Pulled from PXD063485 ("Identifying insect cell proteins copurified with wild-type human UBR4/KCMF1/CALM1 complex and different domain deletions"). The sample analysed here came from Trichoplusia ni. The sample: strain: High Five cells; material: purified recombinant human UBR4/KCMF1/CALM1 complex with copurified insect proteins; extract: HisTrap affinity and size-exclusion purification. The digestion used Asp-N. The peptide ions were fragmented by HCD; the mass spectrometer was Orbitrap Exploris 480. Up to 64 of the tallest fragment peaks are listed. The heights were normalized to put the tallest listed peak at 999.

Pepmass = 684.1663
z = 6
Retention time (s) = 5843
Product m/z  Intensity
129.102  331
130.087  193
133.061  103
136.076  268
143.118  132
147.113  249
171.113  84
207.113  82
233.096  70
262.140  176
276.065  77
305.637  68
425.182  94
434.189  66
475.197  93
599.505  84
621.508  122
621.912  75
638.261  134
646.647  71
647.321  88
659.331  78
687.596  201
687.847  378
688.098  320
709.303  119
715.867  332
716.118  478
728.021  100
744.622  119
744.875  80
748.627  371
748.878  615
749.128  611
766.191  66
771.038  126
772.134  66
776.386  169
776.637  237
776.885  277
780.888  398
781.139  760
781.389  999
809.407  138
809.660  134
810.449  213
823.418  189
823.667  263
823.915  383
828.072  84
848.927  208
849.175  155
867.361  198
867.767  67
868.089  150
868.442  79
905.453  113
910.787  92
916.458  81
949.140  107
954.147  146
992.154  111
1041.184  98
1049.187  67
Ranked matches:
- DC[Carbamidomethyl]KAYATGLEMLYNKMWQRYARGDRPDHIQAVDK [90%]
Molecular formula: C178H275N53O53S3
Monoisotopic mass: 4098.9615 Da
Precursor error: -1.8 ppm
Stretches of unproven order: D1-C2, K3-A4, T7-G8, L9-M11, Y13-K15, M16-D27, H28-V32
Annotated peaks:
147.113	y(1) +K
262.140	y(2) +D
810.449	y(7)
781.389	y(19)+++
916.458	y(22)+++ +YNK
954.147	y(23)+++ +L
276.065	b(2) +DC[Carbamidomethyl]
475.197	b(4) +KA
638.261	b(5) +Y
709.303	b(6) +A
867.361	b(8) +TG
434.189	b(8)++
129.102	y(1)-H2O
130.087	y(1)-NH3
780.888	y(14)-NH3++
425.182	b(8)-H2O++
136.076	imm(Y)